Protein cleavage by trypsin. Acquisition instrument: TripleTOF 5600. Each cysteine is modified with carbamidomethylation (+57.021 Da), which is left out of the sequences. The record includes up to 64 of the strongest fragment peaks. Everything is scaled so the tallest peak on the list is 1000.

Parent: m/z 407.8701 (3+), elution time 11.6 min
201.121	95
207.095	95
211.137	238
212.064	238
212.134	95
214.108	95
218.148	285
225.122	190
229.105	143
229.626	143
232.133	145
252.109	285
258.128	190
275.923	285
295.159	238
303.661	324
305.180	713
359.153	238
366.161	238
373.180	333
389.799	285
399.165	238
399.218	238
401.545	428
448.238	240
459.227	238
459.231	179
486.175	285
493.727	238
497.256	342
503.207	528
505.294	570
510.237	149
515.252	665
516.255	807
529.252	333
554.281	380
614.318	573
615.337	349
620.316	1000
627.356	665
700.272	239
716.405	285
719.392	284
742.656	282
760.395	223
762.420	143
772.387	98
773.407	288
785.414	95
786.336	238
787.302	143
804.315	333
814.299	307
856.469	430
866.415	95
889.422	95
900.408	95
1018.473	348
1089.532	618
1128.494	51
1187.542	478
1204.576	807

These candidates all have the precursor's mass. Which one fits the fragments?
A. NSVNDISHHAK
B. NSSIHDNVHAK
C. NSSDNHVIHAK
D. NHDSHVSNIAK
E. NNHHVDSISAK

E
Count the b and y ions that match: 2 for A, 2 for B, 2 for C, 3 for D and 10 for E.

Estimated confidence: near certain, 99%
Peak labels: y2 218.148 | y3 305.180 | y5 505.294 | y6 620.316 | y7 719.392 | y9(2+) 497.256 | y10(2+) 554.281 | b4 503.207 | b4(2+) 252.109 | b6(2+) 359.153 | y2-NH3 201.121 | y10-H2O 1089.532 | b2-NH3 212.064 | b4-NH3 486.175 | b6-NH3 700.272 | b7-H2O 786.336 | b7-NH3 787.302 | b8-NH3 900.408 | b9-H2O(2+) 493.727 | b10-H2O(2+) 529.252